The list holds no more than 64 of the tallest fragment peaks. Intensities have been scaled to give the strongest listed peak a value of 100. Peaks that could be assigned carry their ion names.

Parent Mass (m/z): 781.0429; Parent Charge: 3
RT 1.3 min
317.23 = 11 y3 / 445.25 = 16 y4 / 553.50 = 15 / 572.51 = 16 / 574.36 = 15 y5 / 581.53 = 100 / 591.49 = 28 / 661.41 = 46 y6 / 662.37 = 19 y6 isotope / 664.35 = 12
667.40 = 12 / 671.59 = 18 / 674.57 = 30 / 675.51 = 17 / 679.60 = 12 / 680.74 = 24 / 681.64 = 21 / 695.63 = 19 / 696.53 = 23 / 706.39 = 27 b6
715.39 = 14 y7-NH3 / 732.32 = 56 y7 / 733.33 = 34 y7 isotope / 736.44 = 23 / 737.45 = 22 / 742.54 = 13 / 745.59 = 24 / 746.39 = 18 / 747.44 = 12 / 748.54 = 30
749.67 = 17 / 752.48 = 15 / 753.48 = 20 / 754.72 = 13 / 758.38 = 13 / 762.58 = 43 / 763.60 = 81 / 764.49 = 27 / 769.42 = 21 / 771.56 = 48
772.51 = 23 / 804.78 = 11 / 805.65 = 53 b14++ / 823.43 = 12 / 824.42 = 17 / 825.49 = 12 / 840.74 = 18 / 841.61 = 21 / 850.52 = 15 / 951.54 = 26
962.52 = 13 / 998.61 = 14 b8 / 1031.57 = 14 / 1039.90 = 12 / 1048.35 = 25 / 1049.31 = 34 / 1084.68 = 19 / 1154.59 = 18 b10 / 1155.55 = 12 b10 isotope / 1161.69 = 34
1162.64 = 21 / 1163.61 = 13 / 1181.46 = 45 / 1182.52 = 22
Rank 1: YVESQVYQ(+0.98)GVVENLASEQAAR (0.60); YVESQ(+0.98)VYQGVVENLASEQAAR (0.20)
Observed mass: 2340.107 Da

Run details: Enzyme used for proteolysis: trypsin. The instrument was LTQ Orbitrap Velos. MS2 resolution: low (0.5 m/z tolerance).